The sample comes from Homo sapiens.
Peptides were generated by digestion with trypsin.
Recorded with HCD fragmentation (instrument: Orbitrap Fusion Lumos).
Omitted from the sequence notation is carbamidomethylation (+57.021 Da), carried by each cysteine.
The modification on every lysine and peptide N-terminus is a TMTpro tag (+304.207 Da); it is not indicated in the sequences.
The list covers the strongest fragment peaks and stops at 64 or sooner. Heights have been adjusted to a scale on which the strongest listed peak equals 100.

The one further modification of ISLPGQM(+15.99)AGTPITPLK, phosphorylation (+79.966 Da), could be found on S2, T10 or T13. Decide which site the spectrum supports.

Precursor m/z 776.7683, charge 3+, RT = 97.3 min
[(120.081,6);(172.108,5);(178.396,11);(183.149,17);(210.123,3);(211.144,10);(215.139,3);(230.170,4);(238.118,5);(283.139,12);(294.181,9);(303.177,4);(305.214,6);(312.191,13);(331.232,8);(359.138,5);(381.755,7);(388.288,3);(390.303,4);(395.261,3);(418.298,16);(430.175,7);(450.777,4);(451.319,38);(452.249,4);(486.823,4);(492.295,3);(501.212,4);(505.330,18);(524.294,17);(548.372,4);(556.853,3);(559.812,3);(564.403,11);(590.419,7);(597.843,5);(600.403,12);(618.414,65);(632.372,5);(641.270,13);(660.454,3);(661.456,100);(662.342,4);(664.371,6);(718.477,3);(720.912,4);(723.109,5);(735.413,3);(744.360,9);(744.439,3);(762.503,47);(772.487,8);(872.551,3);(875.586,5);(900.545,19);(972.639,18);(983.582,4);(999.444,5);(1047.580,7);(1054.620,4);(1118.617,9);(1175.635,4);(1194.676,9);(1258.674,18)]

The observation of y4++ at 381.755, y4+ at 762.503 and y6+ at 972.639 is consistent with T10 and inconsistent with T13. T10 accounts for b2+ at 505.330, b3+ at 618.414 and b6+ at 900.545, which S2 cannot do. The residue carrying it is T10: ISLPGQM(+15.99)AGT(+79.97)PITPLK.

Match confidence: high
Peak annotations: [(661.456, "y3+"), (618.414, "b3+"), (762.503, "y4+"), (451.319, "y1+"), (900.545, "b6+"), (972.639, "y6+"), (505.330, "b2+"), (1258.674, "b10-H3PO4+"), (183.149, "int. LP-CO"), (418.298, "b1+"), (312.191, "int. PIT"), (600.403, "b3-H2O+"), (283.139, "int. PGQ"), (564.403, "y2+"), (211.144, "int. LP"), (1118.617, "b8+"), (294.181, "int. PIT-H2O"), (772.487, "b5+"), (331.232, "y3++"), (590.419, "a3+"), (1047.580, "b7+"), (430.175, "int. PGQM(+15.99)"), (381.755, "y4++"), (305.214, "tag ion"), (875.586, "y5+"), (1054.620, "b8-CH4SO+"), (983.582, "b7-CH4SO+"), (1175.635, "b9+"), (501.212, "int. PGQM(+15.99)A"), (486.823, "y6++"), (390.303, "a1+"), (556.853, "y8-H3PO4++"), (872.551, "a6+"), (215.139, "int. IT")]